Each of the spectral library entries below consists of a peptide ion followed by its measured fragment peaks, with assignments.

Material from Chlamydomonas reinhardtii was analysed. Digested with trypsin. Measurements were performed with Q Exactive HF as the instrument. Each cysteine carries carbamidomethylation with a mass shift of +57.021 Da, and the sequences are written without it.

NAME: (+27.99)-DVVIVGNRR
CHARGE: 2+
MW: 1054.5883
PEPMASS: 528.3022
      m/z intensité attribution
-----------------------------
  115.087         1
  120.081         6
  129.066         2
  129.102        10
  130.087         3
  136.075         7
  143.117         3
  147.113         6
  158.092         2    y1-NH3
  175.119        12        y1
  183.118        13
  183.149         2
  185.164         2
  187.107         1
  188.147         1
  195.076         2
  197.128         3
  200.103        11
  201.124         6
  202.081         2
  203.102         1
  203.104         1
  204.134         2
  207.112         1
  219.136         2
  226.117         4
  227.102         2
  228.133         3
  229.117         2
  232.138         1
  235.107         2
  243.097         4        b2
  243.142         2
  249.159         2
  252.109         2
  257.160         1
  262.140         4
  271.174         6
  272.170         2
  280.165         2
  283.140         2
  286.144         2
  299.170         4
  301.150         2
  309.155         3
  315.204         1
  326.134         2
  332.122         2
  338.182         3
  339.205         1
  341.217         2
  342.166        15        b3
  350.127         2
  373.280         3
  377.165         7
  385.698         2
  396.221         4
  409.222         2
  435.290         2
  439.233         3
  444.281        44
  455.247         4        b4
  485.255        14    y4-NH3
  502.284         7        y4
  511.255         1
  519.779         4 precursor-NH3++
  543.260         4
  545.279         9
  554.250         5
  563.264        24
  584.325        32    y5-NH3
  601.355         7        y5
  623.321         5
  627.340         3
  629.361         4
  632.336         5
  644.379         8
  649.366         3
  685.424        27
  697.404        21    y6-NH3
  710.330        13
  714.432        13        y6
  741.361         9
  756.463        47
  790.417        11
  813.502         5        y7
  825.358        14
  837.395        18
  853.468         7
  854.484        11
  899.483        10
  912.573        25        y8
  940.466         7
 1055.596       100 precursor
Est. probability: 85%